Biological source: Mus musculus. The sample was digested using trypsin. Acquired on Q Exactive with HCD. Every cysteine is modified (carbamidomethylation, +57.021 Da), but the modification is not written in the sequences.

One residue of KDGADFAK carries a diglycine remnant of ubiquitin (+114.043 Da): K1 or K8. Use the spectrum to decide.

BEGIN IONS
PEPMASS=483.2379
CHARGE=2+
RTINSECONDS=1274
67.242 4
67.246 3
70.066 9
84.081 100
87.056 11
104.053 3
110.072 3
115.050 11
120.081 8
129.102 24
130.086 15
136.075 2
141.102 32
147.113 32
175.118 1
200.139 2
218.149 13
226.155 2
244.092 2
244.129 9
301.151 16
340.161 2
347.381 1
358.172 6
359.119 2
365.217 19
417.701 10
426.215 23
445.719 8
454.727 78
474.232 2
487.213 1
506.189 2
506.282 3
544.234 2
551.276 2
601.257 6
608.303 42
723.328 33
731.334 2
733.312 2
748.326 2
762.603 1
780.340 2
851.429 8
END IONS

The site is K1, that is, K(+114.04)DGADFAK. Fits K1, not K8: y1+ at 147.113, y6+ at 608.303 and y7+ at 723.328.

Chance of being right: 99%
Ion assignments:
mz,ion
84.081,Imm-K-NH3
608.303,y6+
723.328,y7+
147.113,y1+
129.102,y1-H2O+
365.217,y3+
130.086,y1-NH3+
218.149,y2+
120.081,Imm-F
358.172,b2+
601.257,b5+
244.092,internal-DGA
474.232,precursor-H2O++
200.139,y2-H2O+
551.276,y5+
359.119,internal-DGAD
340.161,b2-H2O+
748.326,b6+